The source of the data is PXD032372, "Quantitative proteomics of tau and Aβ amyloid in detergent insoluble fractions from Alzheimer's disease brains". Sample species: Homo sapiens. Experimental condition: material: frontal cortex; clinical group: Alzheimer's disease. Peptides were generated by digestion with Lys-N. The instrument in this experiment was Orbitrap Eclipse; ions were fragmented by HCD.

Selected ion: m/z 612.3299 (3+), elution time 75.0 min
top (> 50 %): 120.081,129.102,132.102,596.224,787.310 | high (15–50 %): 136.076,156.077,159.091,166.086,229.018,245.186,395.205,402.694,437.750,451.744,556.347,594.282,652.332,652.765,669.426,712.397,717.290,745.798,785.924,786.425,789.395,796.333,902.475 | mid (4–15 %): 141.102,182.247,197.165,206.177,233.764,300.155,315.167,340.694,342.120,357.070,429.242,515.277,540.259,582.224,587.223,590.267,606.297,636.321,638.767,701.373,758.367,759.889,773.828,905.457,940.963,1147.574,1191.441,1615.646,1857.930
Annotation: 166.086 y1+ +F, 905.457 y8+, 540.259 y10++ +SS, 556.347 b6+, 669.426 b7+ +I, 712.397 b15++, 785.924 b16++ +M(+15.99), 120.081 imm F, 786.425 b16++ M+1
ID: KILGSGISSSSVLHGM(+15.99)VF (high, 90%)
Modifications: oxidation on M16 | Intensity explained: 21% | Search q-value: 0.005 | Protein's organism: Homo sapiens | Precursor neutral mass: 1833.968 Da | Residues whose order the peaks leave open: K1-G6, S11-G15